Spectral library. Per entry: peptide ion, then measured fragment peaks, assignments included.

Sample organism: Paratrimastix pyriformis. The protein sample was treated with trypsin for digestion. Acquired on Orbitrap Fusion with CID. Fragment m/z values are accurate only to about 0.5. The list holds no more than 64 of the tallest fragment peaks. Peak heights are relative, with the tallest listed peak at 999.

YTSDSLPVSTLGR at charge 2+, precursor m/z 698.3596
230.3(11)
232.2(13)
237.2(33) [a2+]
265.2(44) [b2+]
290.1(10)
334.2(15)
345.3(18)
346.2(10)
385.2(17)
446.3(31) [y4+]
447.3(20)
449.1(13)
467.1(50) [b4+]
468.1(10) [b4+ 13C]
486.1(11)
504.1(12)
533.2(83) [y5+]
536.1(22) [b5-H2O+]
554.1(27) [b5+]
557.2(47) [y11-H2O++]
566.2(47) [y11++]
585.4(14)
613.2(16)
616.8(13)
621.2(14)
622.3(12)
631.2(96)
632.3(25)
639.3(35) [a6+]
649.2(202) [b6-H2O+]
650.5(14)
666.3(19)
667.2(266) [b6+]
668.2(17) [b6+ 13C]
670.3(13)
671.2(13)
680.3(109)
681.1(13)
685.7(83)
689.3(167) [precursor-H2O++]
707.3(15)
728.7(11)
729.4(999) [y7+]
842.5(96) [y8+]
845.4(17)
863.4(28) [b8+]
929.5(86) [y9+]
932.5(17)
950.3(14)
1044.6(40) [y10+]
1113.7(11)
1131.7(180) [y11+]
1132.7(12) [y11+ 13C]
1146.6(12)
1238.7(13)
1239.6(10)
How sure: 99%